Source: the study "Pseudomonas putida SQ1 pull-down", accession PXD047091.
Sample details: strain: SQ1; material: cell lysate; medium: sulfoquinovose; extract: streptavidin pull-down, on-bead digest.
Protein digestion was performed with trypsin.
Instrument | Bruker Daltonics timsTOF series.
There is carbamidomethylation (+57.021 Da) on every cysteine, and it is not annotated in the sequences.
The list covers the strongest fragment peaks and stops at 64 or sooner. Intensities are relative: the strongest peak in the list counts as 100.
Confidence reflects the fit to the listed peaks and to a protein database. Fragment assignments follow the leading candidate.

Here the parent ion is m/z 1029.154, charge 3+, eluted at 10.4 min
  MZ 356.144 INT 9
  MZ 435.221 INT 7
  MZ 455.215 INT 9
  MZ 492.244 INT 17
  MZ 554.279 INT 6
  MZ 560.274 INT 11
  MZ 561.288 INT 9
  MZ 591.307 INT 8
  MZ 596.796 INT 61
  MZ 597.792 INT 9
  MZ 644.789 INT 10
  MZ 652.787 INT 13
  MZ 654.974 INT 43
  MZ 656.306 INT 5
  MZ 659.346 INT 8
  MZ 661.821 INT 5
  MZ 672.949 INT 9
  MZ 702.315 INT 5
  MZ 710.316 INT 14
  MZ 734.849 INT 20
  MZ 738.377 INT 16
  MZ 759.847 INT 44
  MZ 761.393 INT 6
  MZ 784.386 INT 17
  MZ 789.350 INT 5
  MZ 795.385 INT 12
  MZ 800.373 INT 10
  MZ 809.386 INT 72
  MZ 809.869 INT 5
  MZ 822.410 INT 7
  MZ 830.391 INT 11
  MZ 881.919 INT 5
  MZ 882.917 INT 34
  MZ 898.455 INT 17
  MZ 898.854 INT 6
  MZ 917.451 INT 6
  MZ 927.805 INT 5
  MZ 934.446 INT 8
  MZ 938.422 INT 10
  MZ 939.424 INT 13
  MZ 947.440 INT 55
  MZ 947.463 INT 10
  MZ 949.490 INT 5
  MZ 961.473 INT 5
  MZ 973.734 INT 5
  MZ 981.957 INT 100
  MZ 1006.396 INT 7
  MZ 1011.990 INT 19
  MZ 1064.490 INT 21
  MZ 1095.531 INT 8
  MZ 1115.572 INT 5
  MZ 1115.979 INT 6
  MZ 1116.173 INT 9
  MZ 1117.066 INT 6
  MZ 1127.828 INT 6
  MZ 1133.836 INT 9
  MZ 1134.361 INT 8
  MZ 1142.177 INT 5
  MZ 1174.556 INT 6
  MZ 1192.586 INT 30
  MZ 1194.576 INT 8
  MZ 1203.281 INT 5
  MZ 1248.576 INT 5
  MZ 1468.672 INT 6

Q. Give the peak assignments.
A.
mz,ion
435.221,y5
492.244,y6
591.307,y7
738.377,y8
1095.531,y11
1192.586,y12
596.796,y12++
1468.672,y14
734.849,y14++
784.386,y15++
898.455,y17++
934.446,y26+++
561.288,b4
761.393,b6
1064.490,b9
710.316,b12++
759.847,b13++
809.386,b14++
882.917,b15++
947.440,b16++
1174.556,b20++
800.373,b14-H2O++
938.422,b16-H2O++
356.144,internal-PEE
455.215,internal-PEEV
554.279,internal-PEEVV

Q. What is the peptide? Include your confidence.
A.
  HFYLSIDGMPEEVVFEPLN(deam)EFVGGGSSK (0.95)